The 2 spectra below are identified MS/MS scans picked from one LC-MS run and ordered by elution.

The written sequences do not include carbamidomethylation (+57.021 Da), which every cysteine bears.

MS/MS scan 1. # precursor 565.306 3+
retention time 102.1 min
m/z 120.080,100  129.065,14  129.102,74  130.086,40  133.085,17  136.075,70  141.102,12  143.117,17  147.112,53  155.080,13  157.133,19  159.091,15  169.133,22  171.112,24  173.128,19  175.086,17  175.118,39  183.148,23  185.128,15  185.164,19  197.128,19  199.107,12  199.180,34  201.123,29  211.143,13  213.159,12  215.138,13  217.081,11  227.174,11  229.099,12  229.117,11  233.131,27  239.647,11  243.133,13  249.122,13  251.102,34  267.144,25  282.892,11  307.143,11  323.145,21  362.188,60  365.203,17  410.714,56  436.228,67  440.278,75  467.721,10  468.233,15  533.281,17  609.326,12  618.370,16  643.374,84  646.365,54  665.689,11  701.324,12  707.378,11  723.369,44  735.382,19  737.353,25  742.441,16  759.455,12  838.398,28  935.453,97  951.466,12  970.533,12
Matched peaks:
- y1, 147.112
- y7, 643.374
- y8, 742.441
- y10, 970.533
- b3, 365.203
- b4^2, 239.647
- b5, 609.326
- b6, 723.369
- b6^2, 362.188
- b7^2, 410.714
- b8, 951.466
- y1-H2O, 129.102
- y1-NH3, 130.086
- y2-NH3, 201.123
- b8-NH3^2, 467.721
Best hit: RAHLMNPMVPGLTGAK at M+1
How sure: 0.99
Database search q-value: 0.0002
Protein match: Tyrosine--tRNA ligase (YARS1, A0A671U9R7)

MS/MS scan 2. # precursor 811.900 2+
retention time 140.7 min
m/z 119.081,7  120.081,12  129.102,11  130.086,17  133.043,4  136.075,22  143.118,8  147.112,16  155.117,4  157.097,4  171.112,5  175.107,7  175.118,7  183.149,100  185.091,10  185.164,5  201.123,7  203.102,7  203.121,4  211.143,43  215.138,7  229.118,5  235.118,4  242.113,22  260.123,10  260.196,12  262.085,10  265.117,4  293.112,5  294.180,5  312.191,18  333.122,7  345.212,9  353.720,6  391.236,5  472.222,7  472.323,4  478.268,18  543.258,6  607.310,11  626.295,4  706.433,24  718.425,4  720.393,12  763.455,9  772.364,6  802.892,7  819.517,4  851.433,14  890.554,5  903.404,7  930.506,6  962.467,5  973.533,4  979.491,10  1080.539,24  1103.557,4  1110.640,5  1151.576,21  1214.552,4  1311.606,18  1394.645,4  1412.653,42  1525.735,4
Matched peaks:
- y1, 147.112
- y2, 260.196
- y3, 391.236
- y4, 478.268
- y5, 607.310
- y6, 720.393
- y7, 851.433
- y8, 979.491
- y9, 1080.539
- y10, 1151.576
- y11, 1311.606
- y12, 1412.653
- y13, 1525.735
- b2, 211.143
- b3, 312.191
- b4, 472.222
- b5, 543.258
- b7, 772.364
- b8, 903.404
- y1-H2O, 129.102
- y1-NH3, 130.086
- y8-NH3, 962.467
- y12-H2O, 1394.645
- b3-H2O, 294.180
- b6-H2O, 626.295
- b11-H2O, 1214.552
- a2, 183.149
- p-H2O^2, 802.892
- int. IT, 215.138
- int. TC, 262.085
- int. TCA, 333.122
- imm(C(cam)), 133.043
Best hit: PITCATQMLESMIK
How sure: 0.99
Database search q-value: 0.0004
Protein match: Pyruvate kinase (PKM, A0A671VPU6)

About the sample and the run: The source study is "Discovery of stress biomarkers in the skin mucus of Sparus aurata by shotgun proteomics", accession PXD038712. The sample was obtained from Sparus aurata. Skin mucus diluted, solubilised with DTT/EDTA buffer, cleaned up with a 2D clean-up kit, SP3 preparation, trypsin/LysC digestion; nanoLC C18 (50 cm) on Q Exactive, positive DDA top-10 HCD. Conditions of this sample: material: skin mucus; treatment: repeated net-handling. Digestion enzyme: trypsin. These spectra were measured on Q Exactive.